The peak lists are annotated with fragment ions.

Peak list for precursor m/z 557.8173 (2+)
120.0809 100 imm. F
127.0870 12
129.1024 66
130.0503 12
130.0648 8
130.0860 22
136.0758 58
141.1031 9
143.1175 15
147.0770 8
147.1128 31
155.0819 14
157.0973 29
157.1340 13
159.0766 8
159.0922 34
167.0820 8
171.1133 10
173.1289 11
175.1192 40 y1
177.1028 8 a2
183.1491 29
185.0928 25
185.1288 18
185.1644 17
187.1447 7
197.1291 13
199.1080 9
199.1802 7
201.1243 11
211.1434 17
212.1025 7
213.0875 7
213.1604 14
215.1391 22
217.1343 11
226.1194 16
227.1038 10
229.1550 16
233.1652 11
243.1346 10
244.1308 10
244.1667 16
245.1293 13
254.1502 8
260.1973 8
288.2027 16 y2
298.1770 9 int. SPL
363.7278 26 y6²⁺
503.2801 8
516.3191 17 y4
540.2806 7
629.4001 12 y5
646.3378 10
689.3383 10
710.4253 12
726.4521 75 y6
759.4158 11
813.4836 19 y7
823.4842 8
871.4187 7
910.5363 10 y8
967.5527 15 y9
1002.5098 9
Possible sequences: {"FGPSPLVEIR": 0.99}
Modifications: none | Matched intensity: 31% | Backbone bonds with an ion: 8 of 9 | Precursor neutral mass: 1113.620 Da | Residues whose order the peaks leave open: V7-E8

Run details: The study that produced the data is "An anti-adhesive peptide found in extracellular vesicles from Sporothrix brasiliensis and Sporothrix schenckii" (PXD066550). The sample was prepared from Sporothrix sp. Protein cleavage by trypsin. Mass spectrometer: Orbitrap Exploris 480. Fragmentation method: HCD.